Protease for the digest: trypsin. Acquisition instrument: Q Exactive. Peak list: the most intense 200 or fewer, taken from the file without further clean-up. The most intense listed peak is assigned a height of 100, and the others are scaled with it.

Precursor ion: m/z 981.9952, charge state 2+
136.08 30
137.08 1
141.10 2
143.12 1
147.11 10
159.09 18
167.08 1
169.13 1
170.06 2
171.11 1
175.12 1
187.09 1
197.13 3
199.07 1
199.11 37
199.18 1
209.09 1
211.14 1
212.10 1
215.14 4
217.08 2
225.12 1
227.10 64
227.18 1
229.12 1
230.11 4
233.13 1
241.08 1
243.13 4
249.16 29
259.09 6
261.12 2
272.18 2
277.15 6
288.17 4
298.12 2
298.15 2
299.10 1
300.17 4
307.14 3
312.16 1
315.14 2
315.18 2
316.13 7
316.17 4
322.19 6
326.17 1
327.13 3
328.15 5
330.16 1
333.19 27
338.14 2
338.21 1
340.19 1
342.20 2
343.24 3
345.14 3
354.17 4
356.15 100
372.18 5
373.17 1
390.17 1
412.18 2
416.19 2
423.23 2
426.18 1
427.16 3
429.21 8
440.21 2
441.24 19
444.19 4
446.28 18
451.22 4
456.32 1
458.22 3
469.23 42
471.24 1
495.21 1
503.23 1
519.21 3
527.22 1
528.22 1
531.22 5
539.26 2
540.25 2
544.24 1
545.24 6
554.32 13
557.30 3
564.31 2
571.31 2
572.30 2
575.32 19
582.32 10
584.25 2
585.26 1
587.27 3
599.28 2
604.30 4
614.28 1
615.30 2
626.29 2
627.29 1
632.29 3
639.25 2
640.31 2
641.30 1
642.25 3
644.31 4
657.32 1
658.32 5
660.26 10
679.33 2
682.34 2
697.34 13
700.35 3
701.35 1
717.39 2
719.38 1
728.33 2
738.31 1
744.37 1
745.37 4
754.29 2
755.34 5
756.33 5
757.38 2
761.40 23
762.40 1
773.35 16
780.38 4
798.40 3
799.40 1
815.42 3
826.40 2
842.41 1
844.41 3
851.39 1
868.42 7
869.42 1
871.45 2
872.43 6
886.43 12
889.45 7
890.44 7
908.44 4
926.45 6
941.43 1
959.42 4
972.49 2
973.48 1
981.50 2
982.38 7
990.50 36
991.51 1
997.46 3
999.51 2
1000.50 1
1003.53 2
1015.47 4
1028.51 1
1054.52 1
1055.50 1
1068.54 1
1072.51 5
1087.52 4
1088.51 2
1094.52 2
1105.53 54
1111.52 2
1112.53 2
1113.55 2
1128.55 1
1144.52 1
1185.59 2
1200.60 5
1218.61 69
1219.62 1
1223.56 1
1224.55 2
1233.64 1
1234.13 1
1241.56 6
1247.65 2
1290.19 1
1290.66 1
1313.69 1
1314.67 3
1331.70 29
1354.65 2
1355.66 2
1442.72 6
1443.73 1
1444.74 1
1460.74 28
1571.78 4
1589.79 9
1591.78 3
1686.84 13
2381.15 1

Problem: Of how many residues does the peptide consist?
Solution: A total of 15 residues.

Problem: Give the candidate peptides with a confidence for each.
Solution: LYPEEILDTQWELWK, near certain

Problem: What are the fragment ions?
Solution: PEE internal (356.15); y9 (1218.61); PE internal (227.10); y8 (1105.53); PEEI internal (469.23); PE-CO internal (199.11); y7 (990.50); Imm-Y (136.08); a2 (249.16); y10 (1331.70); y11 (1460.74); y2 (333.19); y5 (761.40); y4 (575.32); y3 (446.28); Imm-W (159.09); PEEILD internal (697.34); y13 (1686.84); PEEIL internal (582.32); y1 (147.11); y12 (1589.79); WEL internal (429.21); y6 (889.45); WE internal (316.13); EE internal (259.09); b2 (277.15); TQWE internal (545.24); y6-NH3 (872.43); y11-H2O (1442.72); EEI internal (372.18); y9-H2O (1200.60); DTQW internal (531.22); EI-CO internal (215.14); QWE internal (444.19); EI internal (243.13); y8-H2O (1087.52); TQ internal (230.11); y2-NH3 (316.17); LW internal (300.17); b6 (745.37); y12-H2O (1571.78); EEI-H2O internal (354.17); y4-H2O (557.30); YPEE internal (519.21); DTQ-H2O internal (327.13); LDTQ internal (458.22); DTQ internal (345.14); y10-NH3 (1314.67); PEE-H2O internal (338.14); TQW internal (416.19); y6-H2O (871.45); y2-H2O (315.18); QW internal (315.14); y8-H2O iso1 (1088.51); LW-CO internal (272.18); DT internal (217.08); WE-H2O internal (298.12); YP internal (261.12); y7-H2O (972.49); ILD internal (342.20); EE-H2O internal (241.08); y9 iso1 (1219.62); LD internal (229.12); b8 (973.48); y11-H2O iso2 (1444.74); IL internal (227.18); y5 iso1 (762.40); YPE internal (390.17); y10-H2O (1313.69); YP-CO internal (233.13); EI-H2O internal (225.12); b5-H2O (614.28); y7 iso1 (991.51); PE-H2O internal (209.09); y5-NH3 (744.37); y11-H2O iso1 (1443.73); IL-CO internal (199.18); LDT-H2O internal (312.16); QWE-H2O internal (426.18); LDT internal (330.16); Imm-Y iso1 (137.08); TQ-H2O internal (212.10); DT-H2O internal (199.07)